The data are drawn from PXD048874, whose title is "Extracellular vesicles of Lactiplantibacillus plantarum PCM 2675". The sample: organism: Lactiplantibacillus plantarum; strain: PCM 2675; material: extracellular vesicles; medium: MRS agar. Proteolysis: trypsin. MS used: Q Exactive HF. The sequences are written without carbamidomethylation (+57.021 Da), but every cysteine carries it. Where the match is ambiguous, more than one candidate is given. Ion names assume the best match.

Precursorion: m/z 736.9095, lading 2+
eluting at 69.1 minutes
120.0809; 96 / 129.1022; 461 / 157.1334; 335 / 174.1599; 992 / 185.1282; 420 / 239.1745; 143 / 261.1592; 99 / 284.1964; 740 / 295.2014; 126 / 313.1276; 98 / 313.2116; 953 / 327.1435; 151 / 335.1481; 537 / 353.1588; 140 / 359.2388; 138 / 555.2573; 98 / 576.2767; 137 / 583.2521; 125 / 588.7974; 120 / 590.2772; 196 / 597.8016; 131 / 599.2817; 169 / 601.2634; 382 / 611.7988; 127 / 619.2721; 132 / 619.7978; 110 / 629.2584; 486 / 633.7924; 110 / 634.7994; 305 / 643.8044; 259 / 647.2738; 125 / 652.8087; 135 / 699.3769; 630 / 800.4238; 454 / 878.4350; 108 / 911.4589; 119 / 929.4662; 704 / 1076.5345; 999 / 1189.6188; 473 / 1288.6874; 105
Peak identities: {"359.2388": "y3+", "699.3769": "y6+", "800.4238": "y7+", "929.4662": "y8+", "1076.5345": "y9+", "1189.6188": "y10+", "1288.6874": "y11+", "185.1282": "b2+", "284.1964": "b3+", "911.4589": "y8-H2O+", "157.1334": "a2+", "261.1592": "internal LF", "120.0809": "imm(F)"}
Top candidate: ALVLFETPQDALR (almost certain)
Formula: C67H109N17O20
Precursor mass error: +0.7 ppm
Matched intensity: 44%
Order taken from the database: A1-L2, P8-D10, A11-R13